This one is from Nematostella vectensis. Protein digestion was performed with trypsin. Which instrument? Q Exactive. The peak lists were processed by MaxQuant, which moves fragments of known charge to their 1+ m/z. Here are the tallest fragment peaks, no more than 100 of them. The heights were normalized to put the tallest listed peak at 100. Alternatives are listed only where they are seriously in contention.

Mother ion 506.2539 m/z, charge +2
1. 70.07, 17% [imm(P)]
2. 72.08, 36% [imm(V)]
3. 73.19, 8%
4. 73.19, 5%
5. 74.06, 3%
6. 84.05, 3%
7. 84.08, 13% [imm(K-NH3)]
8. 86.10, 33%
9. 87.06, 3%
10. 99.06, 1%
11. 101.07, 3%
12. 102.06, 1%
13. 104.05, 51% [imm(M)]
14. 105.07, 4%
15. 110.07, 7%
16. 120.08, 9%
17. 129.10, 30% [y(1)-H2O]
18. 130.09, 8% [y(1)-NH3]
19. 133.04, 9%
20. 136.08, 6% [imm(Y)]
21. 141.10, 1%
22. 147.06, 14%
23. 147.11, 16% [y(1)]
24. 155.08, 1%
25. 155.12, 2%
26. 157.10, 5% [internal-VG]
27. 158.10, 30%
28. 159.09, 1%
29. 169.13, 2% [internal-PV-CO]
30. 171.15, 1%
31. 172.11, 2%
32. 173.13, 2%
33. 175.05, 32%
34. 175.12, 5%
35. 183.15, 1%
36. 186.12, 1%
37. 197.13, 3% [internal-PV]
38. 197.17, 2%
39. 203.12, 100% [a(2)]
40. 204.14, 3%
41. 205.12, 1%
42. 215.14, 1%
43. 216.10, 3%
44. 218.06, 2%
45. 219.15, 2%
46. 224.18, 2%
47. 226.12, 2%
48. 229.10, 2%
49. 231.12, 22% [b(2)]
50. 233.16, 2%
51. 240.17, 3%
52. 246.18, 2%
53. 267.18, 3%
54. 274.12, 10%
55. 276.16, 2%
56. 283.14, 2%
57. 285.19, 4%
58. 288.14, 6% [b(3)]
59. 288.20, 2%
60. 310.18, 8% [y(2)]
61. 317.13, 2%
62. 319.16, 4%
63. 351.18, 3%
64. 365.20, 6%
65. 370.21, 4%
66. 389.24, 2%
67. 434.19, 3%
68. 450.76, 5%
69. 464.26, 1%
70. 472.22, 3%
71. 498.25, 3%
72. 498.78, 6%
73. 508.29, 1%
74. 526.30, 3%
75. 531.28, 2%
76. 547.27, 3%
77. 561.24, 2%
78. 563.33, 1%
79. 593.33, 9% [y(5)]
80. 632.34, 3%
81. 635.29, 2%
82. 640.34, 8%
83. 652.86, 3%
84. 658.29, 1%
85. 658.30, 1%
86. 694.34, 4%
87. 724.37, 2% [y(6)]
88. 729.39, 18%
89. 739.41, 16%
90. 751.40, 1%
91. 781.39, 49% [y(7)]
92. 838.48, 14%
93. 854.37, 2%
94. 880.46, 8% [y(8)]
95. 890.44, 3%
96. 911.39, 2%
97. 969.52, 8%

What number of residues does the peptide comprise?
Its length is 9 residues.

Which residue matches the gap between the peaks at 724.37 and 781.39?
For a gap of 57.02, the match is glycine (G), with residue mass 57.02.

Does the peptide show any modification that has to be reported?
No reportable modification.

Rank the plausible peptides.
MVGMSPVYK 0.99

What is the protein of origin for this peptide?
V-type proton ATPase subunit C (NEMVEDRAFT_v1g160000, A7RL79), residues 26 to 34.

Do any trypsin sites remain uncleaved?
No missed sites.